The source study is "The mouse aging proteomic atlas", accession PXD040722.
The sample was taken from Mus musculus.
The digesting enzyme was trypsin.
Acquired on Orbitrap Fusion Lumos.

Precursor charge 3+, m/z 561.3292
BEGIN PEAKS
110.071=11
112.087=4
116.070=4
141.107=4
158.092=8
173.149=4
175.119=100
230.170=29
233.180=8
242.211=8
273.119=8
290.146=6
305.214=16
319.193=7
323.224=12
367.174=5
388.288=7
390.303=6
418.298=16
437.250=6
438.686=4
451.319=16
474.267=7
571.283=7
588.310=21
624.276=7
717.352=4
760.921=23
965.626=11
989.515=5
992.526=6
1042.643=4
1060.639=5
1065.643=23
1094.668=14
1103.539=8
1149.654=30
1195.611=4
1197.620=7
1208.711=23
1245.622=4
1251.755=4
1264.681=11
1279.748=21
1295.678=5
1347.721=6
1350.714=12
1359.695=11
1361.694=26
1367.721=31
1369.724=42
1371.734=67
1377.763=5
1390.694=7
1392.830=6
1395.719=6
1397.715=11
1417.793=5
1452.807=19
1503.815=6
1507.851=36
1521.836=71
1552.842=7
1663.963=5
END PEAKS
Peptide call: [TMTpro]-LDK[TMTpro]ENAIDR
Certainty: low, 50%
Competing matches: [TMTpro]-LDK[TMTpro]ENALDR (low, 50%)
I/L variants: identical fragment masses.
Measured neutral mass: 1680.966 Da
Peak assignments for the leading candidate:
y1	175.12
b8	1507.85
y7	1149.65
b5	1208.71
b6	1279.75
y5	588.31
whole tag	305.21
b1	418.30
b4	1094.67
y8	1264.68
b3	965.63
y2-NH3	273.12
y1-NH3	158.09
y4	474.27
y5-NH3	571.28
y2	290.15
b7	1392.83
a1	390.30
y6	717.35
immonium R-NH3	112.09
a6	1251.76